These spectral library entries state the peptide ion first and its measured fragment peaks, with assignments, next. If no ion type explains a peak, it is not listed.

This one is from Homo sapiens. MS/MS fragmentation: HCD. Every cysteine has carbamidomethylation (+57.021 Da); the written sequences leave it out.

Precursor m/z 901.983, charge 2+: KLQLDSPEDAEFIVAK
[1433.72,156] y(13);
[1373.66,519] b(12);
[1226.60,215] b(11);
[1205.61,491] y(11);
[1119.58,500] y(10)+i;
[1118.58,403] y(10);
[777.45,372] y(7);
[689.28,134] PEDAEF internal;
[685.39,124] b(6);
[598.36,229] b(5);
[577.37,146] y(5);
[430.31,126] y(4);
[370.24,158] b(3);
[352.24,142] b(3)-H2O;
[342.13,189] PED internal;
[317.22,639] y(3);
[218.15,636] y(2);
[201.12,112] y(2)-NH3;
[200.14,122] y(2)-H2O;
[147.11,489] y(1);
[130.09,240] y(1)-NH3;
[129.10,999] y(1)-H2O;
[120.08,537] imm F
Assignment confidence: 99%

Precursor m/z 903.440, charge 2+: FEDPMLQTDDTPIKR
[1529.75,44] y(13);
[1414.72,128] y(12);
[1186.64,268] y(10);
[1073.56,508] y(9);
[1056.54,56] y(9)-NH3;
[1055.54,51] y(9)-H2O;
[962.42,48] b(8);
[945.50,455] y(8);
[894.42,43] precursor-H2O^2;
[861.38,56] b(7);
[844.45,113] y(7);
[829.89,33] y(14)^2;
[765.38,178] y(13)^2;
[733.31,193] b(6);
[729.42,207] y(6);
[707.87,999] y(12)^2;
[699.36,121] y(12)-NH3^2;
[698.87,104] y(12)-H2O^2;
[620.23,101] b(5);
[614.40,315] y(5);
[593.82,62] y(10)^2;
[513.35,159] y(4);
[489.19,46] b(4);
[470.24,51] PMLQ internal;
[392.14,106] b(3);
[344.12,64] DPM internal;
[342.18,57] PML internal;
[303.21,47] y(2);
[277.12,42] b(2);
[249.12,96] a(2);
[229.10,134] PM internal;
[213.09,645] DP internal;
[201.10,57] PM-CO internal;
[185.09,143] DP-CO internal;
[175.12,129] y(1);
[120.08,65] imm F
Assignment confidence: 99%

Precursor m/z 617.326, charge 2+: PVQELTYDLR
[1136.60,154] y(9);
[1037.53,672] y(8);
[1020.50,97] y(8)-NH3;
[1019.51,73] y(8)-H2O;
[946.45,61] b(8);
[909.47,358] y(7);
[780.42,262] y(6);
[667.34,226] y(5);
[608.81,48] precursor-NH3^2;
[567.32,51] b(5);
[566.30,114] y(4);
[519.27,79] y(8)^2;
[510.26,123] y(8)-H2O^2;
[454.23,180] b(4);
[426.24,23] a(4);
[403.23,52] y(3);
[371.19,25] QEL internal;
[325.19,280] b(3);
[297.19,25] a(3);
[288.20,607] y(2);
[258.11,112] QE internal;
[243.13,31] EL internal;
[230.11,22] QE-CO internal;
[229.12,55] DL internal;
[228.13,100] VQ internal;
[201.12,60] DL-CO internal;
[197.13,445] b(2);
[175.12,121] y(1);
[169.13,999] a(2);
[136.08,128] imm Y;
[102.06,176] imm E;
[101.07,117] imm Q
Assignment confidence: 99%

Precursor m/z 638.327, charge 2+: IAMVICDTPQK
[1162.56,145] y(10);
[1091.53,197] y(9);
[960.48,281] y(8);
[861.42,645] y(7);
[748.33,434] y(6);
[730.32,44] y(6)-H2O;
[588.30,122] y(5);
[415.24,98] b(4);
[389.15,51] ICD internal;
[387.25,76] a(4);
[377.11,75] CDT internal;
[372.22,718] y(3);
[354.21,61] y(3)-H2O;
[316.17,335] b(3);
[302.15,85] AMV internal;
[275.17,59] y(2);
[258.14,96] y(2)-NH3;
[185.13,891] b(2);
[157.13,585] a(2);
[147.11,310] y(1);
[133.04,79] imm C(cam);
[130.09,202] y(1)-NH3;
[129.10,999] y(1)-H2O;
[104.05,423] imm M;
[101.07,149] imm Q
Assignment confidence: 99%

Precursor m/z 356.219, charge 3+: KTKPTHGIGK
[709.40,337] y(7);
[691.39,56] y(7)-H2O;
[612.34,28] y(6);
[563.29,28] PTHGIG internal;
[511.30,70] y(5);
[506.27,42] PTHGI internal;
[469.77,55] y(9)^2;
[461.26,50] y(9)-NH3^2;
[460.77,41] b(9)^2;
[423.74,10] b(8)-NH3^2;
[419.25,55] y(8)^2;
[410.74,13] y(8)-NH3^2;
[393.19,11] PTHG internal;
[374.24,128] y(4);
[350.54,306] precursor-NH3^3;
[350.21,30] precursor-H2O^3;
[338.69,23] b(6)-NH3^2;
[317.22,12] y(3);
[308.17,21] HGI internal;
[256.15,53] y(5)^2;
[230.15,82] b(2);
[213.12,28] b(2)-NH3;
[212.14,64] b(2)-H2O;
[204.13,99] y(2);
[195.09,11] HG internal;
[187.11,10] y(2)-NH3;
[186.12,55] y(2)-H2O;
[171.11,35] b(3)-NH3^2;
[147.11,130] y(1);
[130.09,124] y(1)-NH3;
[129.10,999] y(1)-H2O;
[110.07,125] imm H;
[101.11,32] a(1)
Assignment confidence: 99%